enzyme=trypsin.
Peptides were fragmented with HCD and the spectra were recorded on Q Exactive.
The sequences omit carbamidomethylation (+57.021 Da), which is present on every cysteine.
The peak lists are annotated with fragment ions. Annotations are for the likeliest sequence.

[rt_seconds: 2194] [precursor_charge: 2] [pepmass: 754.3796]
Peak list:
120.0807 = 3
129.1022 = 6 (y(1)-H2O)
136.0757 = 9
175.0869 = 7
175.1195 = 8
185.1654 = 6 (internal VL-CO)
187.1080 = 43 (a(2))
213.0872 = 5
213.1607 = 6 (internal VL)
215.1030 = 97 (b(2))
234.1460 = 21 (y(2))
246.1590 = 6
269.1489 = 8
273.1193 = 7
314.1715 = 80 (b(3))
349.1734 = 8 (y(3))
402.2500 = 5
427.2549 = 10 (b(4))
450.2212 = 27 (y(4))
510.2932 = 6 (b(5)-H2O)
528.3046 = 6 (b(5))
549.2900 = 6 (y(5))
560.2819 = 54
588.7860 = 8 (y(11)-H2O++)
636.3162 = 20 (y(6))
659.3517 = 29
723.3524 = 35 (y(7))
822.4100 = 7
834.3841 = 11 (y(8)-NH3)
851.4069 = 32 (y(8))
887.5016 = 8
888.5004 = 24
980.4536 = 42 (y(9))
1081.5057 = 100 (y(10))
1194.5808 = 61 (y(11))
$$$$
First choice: DVVLTEQSSVTDSK (confidence 99%)
Modified residues: none
Elemental formula: C62H106N16O27
Theoretical neutral mass: 1506.7413 Da
Precursor error: +2.2 ppm
Explained intensity: 78%